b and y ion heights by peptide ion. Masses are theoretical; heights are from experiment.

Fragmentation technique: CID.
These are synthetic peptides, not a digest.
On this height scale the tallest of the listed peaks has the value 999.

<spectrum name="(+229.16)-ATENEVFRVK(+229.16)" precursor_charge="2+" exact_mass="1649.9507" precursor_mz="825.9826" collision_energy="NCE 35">
<mass_to_charge>301.207 376.276 402.255 439.295 475.344 531.298 560.837 588.814 625.359 631.445 638.348 645.341 675.883 774.383 778.514 873.452 877.582 1006.625 1020.520 1120.668 1176.621 1249.710 1275.689 1350.758</mass_to_charge>
<int>264 641 226 94 452 528 811 754 113 245 226 339 264 999 490 377 923 302 302 716 377 245 396 659</int>
<ion>"b1" "y1" "b2" "y5++" "y2" "b3" "y7++" "b8++" "y8++" "y3" "b9++" "b4" "y9++" "b5" "y4" "b6" "y5" "y6" "b7" "y7" "b8" "y8" "b9" "y9"</ion>
</spectrum>

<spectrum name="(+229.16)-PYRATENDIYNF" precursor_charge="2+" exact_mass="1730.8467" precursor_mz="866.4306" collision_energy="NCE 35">
<mass_to_charge>280.129 443.193 474.261 490.286 531.282 556.277 588.796 645.338 646.387 717.424 726.870 783.891 785.346 818.472 947.515 1061.558 1176.585 1289.669 1452.732</mass_to_charge>
<int>10 20 30 10 20 10 470 280 50 20 360 999 509 20 60 20 100 120 70</int>
<ion>"y2" "y3" "b6++" "b2" "b7++" "y4" "b8++" "b9++" "b3" "b4" "b10++" "b11++" "y6" "b5" "b6" "b7" "b8" "b9" "b10"</ion>
</spectrum>

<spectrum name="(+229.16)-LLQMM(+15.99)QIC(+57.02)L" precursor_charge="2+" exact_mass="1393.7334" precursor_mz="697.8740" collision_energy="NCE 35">
<mass_to_charge>292.133 343.254 405.217 456.338 533.275 584.397 680.311 715.437 811.351 862.473 939.410 990.531 1052.494 1103.615</mass_to_charge>
<int>453 80 160 107 107 293 493 67 67 120 67 373 53 999</int>
<ion>"y2" "b1" "y3" "b2" "y4" "b3" "y5" "b4" "y6" "b5" "y7" "b6" "y8" "b7"</ion>
</spectrum>

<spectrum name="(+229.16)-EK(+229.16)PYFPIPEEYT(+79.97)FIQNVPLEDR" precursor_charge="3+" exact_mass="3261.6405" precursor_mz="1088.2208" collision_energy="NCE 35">
<mass_to_charge>358.739 359.213 407.265 419.188 421.722 485.751 488.797 532.273 542.293 562.331 610.858 629.325 667.400 706.334 715.926 716.471 728.394 780.447 787.866 813.523 842.437 844.969 852.387 916.909 926.500 965.435 970.495 976.587 1017.007 1021.977 1070.504 1090.542 1123.655 1144.038 1147.083 1211.113 1220.708 1225.569 1230.648 1268.134 1274.096 1317.668 1333.792 1366.195 1411.662 1422.737 1430.845 1452.725 1487.258 1544.772 1559.887 1574.725 1688.930 1703.768 1832.810 1851.993 1929.863</mass_to_charge>
<int>40 40 10 20 10 10 120 30 10 280 260 959 999 20 50 170 150 130 50 90 290 240 20 490 170 260 500 160 70 160 210 20 350 40 210 130 70 30 280 180 50 839 939 30 60 50 30 60 30 110 50 60 50 20 150 20 110</int>
<ion>"b2++" "b1" "b3++" "y3" "y7++" "y8++" "b4++" "y4" "y9++" "b5++" "b6++" "y5" "b7++" "y11++" "b8++" "b2" "y6" "b9++" "y12++" "b3" "y7" "b10++" "y13++" "y14++" "b11++" "y15++" "y8" "b4" "b12++" "y16++" "y17++" "b13++" "b5" "y18++" "b14++" "b15++" "b6" "y19++" "y10" "b16++" "y20++" "b17++" "b7" "b18++" "y11" "b19++" "b8" "y21++" "b20++" "b21++" "b9" "y12" "b10" "y13" "y14" "b11" "y15"</ion>
</spectrum>

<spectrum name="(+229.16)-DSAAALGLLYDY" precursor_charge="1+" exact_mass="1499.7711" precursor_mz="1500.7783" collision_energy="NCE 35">
<mass_to_charge>432.229 503.266 574.303 645.341 758.425 815.446 927.482 928.530 1041.614 1156.589 1204.677 1319.704</mass_to_charge>
<int>30 100 230 370 400 480 20 689 759 20 400 999</int>
<ion>"b2" "b3" "b4" "b5" "b6" "b7" "y8" "b8" "b9" "y11" "b10" "b11"</ion>
</spectrum>

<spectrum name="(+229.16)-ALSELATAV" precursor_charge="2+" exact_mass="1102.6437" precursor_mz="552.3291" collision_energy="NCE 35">
<mass_to_charge>814.487 915.535</mass_to_charge>
<int>999 999</int>
<ion>"b6" "b7"</ion>
</spectrum>

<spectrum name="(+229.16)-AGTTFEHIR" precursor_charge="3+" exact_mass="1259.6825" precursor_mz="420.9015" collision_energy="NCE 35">
<mass_to_charge>120.081 175.119 213.135 277.656 288.203 301.207 351.190 358.229 401.714 425.262 459.276 480.749 487.251 543.793 554.305 560.324 701.373 707.393 836.435</mass_to_charge>
<int>84 239 225 141 366 28 478 127 267 253 971 28 324 211 844 999 281 295 169</int>
<ion>"immonium F" "y1" "y3++" "y4++" "y2" "b1" "y5++" "b2" "y6++" "y3" "b3" "y8++" "b7++" "b8++" "y4" "b4" "y5" "b5" "b6"</ion>
</spectrum>

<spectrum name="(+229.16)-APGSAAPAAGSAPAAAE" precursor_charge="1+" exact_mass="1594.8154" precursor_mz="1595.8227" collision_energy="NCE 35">
<mass_to_charge>455.282 458.225 529.262 542.314 613.351 673.315 684.388 744.352 781.441 852.478 912.442 923.515 980.536 983.479 1067.568 1138.605 1141.548 1198.570 1235.658 1295.623 1306.695 1377.732 1448.770</mass_to_charge>
<int>20 30 10 100 270 10 649 30 40 250 420 360 200 90 509 999 10 10 30 939 280 490 549</int>
<ion>"b3" "y5" "y6" "b4" "b5" "y8" "b6" "y9" "b7" "b8" "y11" "b9" "b10" "y12" "b11" "b12" "y14" "y15" "b13" "y16" "b14" "b15" "b16"</ion>
</spectrum>

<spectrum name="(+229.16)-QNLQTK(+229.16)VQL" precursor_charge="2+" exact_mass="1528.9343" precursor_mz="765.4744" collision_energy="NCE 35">
<mass_to_charge>358.229 359.229 472.272 473.300 585.356 586.364 586.864 635.898 699.927 713.414 716.487 814.462 817.534 945.593 1058.677 1171.720 1172.720 1270.788</mass_to_charge>
<int>80 20 100 20 100 320 240 420 999 120 80 70 120 120 60 20 150 30</int>
<ion>"b1" "y3" "b2" "y6++" "b3" "b6++" "y8++" "b7++" "b8++" "b4" "y4" "b5" "y5" "y6" "y7" "b6" "y8" "b7"</ion>
</spectrum>

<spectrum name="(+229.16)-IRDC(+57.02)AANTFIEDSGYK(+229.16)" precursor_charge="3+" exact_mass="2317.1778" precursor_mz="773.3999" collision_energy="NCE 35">
<mass_to_charge>270.173 307.695 342.200 343.254 376.276 458.747 464.235 515.769 520.777 539.339 566.293 594.311 596.361 614.382 639.827 644.835 683.393 696.369 701.856 737.375 760.890 798.419 818.404 845.450 852.909 861.920 890.430 910.422 916.487 927.462 971.962 988.473 1030.530 1040.546 1131.578 1187.615 1278.646 1288.662 1391.730 1402.705 1704.810</mass_to_charge>
<int>11 57 11 34 390 34 11 149 34 253 333 23 390 92 517 46 723 539 92 999 632 436 746 34 138 425 299 69 115 562 172 34 57 241 57 69 80 34 69 23 34</int>
<ion>"y2++" "b3++" "y4++" "b1" "y1" "b6++" "y6++" "b7++" "y7++" "y2" "b8++" "y8++" "y3" "b3" "b9++" "y9++" "y4" "b10++" "y10++" "y11++" "b11++" "y5" "b12++" "b5" "y13++" "b13++" "b14++" "y14++" "b6" "y6" "b15++" "y15++" "b7" "y7" "b8" "y8" "b9" "y9" "b10" "y10" "y13"</ion>
</spectrum>